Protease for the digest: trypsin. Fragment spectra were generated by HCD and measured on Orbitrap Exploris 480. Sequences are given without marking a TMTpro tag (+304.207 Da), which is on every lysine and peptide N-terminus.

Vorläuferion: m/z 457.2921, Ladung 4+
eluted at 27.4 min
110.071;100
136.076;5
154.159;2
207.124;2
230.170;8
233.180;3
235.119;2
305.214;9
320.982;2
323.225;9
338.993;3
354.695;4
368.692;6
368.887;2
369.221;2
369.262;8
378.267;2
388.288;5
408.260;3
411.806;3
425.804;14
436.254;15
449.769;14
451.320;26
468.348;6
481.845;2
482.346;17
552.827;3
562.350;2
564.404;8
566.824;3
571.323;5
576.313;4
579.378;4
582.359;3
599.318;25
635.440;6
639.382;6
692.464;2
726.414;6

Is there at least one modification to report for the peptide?
Negative.

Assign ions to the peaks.
  451.32 y1
  582.36 y2
  639.38 y3
  726.41 y4
  369.26 b1(2+)
  425.80 b2(2+)
  482.35 b3(2+)
  110.07 H immonium
  305.21 whole tag

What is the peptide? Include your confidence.
KLLHSGMK
Estimated confidence: 0.99

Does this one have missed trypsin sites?
1: after K1.